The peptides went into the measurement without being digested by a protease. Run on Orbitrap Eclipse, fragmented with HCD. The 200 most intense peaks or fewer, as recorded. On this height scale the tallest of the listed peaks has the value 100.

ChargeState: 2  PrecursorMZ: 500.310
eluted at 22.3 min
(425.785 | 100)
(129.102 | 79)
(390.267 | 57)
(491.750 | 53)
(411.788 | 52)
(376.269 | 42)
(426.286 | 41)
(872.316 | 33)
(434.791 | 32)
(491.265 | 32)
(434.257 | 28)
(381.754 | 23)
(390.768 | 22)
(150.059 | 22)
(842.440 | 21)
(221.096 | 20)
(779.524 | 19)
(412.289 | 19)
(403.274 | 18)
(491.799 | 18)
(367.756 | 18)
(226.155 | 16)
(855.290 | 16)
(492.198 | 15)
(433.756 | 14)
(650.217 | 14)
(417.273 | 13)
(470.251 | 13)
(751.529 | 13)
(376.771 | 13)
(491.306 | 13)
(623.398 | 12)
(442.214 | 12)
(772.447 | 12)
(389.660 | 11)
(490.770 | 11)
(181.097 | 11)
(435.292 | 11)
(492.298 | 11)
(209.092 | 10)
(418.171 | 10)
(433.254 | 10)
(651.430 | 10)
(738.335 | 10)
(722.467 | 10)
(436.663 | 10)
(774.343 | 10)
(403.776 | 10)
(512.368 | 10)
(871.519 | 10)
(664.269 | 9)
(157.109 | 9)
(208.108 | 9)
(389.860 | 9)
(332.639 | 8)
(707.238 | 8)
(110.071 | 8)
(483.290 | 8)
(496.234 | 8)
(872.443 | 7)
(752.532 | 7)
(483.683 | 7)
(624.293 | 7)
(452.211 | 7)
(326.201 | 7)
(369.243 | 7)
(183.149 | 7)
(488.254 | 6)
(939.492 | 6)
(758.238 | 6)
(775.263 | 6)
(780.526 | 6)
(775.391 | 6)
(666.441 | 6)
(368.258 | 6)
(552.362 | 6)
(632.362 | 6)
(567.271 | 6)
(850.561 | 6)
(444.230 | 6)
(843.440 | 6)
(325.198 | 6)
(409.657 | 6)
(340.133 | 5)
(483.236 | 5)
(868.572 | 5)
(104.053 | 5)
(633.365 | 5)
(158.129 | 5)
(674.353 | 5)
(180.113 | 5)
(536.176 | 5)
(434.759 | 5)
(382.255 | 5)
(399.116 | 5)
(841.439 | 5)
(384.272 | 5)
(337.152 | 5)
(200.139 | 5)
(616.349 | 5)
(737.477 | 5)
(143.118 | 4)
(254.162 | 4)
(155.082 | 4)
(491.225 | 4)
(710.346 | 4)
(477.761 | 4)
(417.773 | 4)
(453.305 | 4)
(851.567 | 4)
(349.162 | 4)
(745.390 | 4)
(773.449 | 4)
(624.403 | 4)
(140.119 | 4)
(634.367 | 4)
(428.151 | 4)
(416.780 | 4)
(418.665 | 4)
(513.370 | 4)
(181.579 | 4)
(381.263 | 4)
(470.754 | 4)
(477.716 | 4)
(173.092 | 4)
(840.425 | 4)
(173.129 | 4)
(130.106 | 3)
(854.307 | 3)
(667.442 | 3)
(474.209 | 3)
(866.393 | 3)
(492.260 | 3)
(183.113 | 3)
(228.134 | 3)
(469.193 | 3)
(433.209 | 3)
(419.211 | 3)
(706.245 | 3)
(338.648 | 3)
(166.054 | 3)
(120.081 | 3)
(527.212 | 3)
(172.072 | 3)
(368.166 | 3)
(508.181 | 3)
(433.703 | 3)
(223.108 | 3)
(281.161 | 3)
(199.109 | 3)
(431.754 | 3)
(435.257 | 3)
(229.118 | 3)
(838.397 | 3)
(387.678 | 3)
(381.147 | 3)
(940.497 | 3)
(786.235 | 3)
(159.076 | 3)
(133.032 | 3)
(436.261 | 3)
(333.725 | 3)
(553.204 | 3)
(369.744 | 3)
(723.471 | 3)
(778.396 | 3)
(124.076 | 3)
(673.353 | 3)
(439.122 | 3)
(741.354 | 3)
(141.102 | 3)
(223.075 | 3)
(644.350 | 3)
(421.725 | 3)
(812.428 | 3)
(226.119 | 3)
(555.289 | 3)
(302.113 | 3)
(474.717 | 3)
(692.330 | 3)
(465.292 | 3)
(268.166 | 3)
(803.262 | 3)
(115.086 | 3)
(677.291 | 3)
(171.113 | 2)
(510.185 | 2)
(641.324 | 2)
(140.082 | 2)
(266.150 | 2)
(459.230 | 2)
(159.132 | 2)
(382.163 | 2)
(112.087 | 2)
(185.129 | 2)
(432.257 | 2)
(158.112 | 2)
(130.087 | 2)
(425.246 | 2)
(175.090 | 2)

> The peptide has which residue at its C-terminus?
Methionine, written M.

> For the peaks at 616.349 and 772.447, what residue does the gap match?
The step is 156.098; arginine (R) has residue mass 156.101 and matches it.

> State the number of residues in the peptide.
Peptide length = 9 residues.

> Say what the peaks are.
425.785 b8^2+, 390.267 b7^2+, 426.286 b8^2+ isotope, 381.754 b7-17^2+, 390.768 b7^2+ isotope, 150.059 y1, 221.096 y2, 779.524 b7, 491.799 precursor-17^2+, 417.273 b8-17^2+, 751.529 a7, 491.306 precursor-18^2+, 772.447 y7, 492.298 precursor-17^2+ isotope, 512.368 b4, 871.519 y8, 752.532 a7 isotope, 488.254 y5, 780.526 b7 isotope, 666.441 b6, 850.561 b8, 104.053 immonium M, 382.255 int. RKP, 384.272 b3, 616.349 y6, 417.773 b8-17^2+ isotope, 851.567 b8 isotope, 773.449 y7 isotope, 416.780 b8-18^2+, 513.370 b4 isotope, 381.263 b7-18^2+, 667.442 b6 isotope, 333.725 b6^2+, 268.166 int. PGI, 112.087 immonium R-17

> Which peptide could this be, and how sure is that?
KVRKPGIAM, probability 99%

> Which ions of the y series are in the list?
y1, y2, y5, y6, y7 and y8.